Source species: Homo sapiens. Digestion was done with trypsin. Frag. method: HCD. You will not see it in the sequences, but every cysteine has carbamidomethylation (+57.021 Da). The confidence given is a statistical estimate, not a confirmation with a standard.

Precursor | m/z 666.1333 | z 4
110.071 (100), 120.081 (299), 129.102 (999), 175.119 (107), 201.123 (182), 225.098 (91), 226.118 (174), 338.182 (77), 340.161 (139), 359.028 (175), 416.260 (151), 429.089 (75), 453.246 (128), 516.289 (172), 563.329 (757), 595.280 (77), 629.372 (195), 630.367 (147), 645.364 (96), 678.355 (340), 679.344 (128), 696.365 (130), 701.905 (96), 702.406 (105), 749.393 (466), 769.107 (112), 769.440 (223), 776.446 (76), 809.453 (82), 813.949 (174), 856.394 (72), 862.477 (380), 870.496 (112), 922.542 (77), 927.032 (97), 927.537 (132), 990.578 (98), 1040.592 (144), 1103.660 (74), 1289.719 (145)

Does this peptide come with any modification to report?
No, none to report.

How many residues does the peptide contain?
Number of residues: 24.

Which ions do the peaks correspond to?
175.119 = y(1) +R | 416.260 = y(4) +GLA | 563.329 = y(5) +F | 678.355 = y(6) +D | 749.393 = y(7) +A | 862.477 = y(8) +L | 990.578 = y(9) +K | 1103.660 = y(10) +L | 1289.719 = y(12) +GE | 645.364 = y(12)++ | 701.905 = y(13)++ +L | 813.949 = y(15)++ +SH | 870.496 = y(16)++ +I | 927.032 = y(17)++ +L | 1040.592 = y(19)++ +NL | 769.107 = y(21)+++ +PQ | 696.365 = b(6) | 809.453 = b(7) +L | 922.542 = b(8) +L | 679.344 = b(6)-NH3 | 201.123 = a(2) | 225.098 = SH internal | 226.118 = PQ internal | 338.182 = ISH internal | 340.161 = PQN internal | 453.246 = PQNL internal | 110.071 = imm(H) | 120.081 = imm(F) | 702.406 = y(13)++ isotope | 769.440 = y(21)+++ isotope | 927.537 = y(17)++ isotope

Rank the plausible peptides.
DLKPQNLLISHLGELKLADFGLAR (confident, 99%)

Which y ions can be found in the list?
y1, y4, y5, y6, y7, y8, y9, y10, y12, y13, y15, y16, y17, y19 and y21.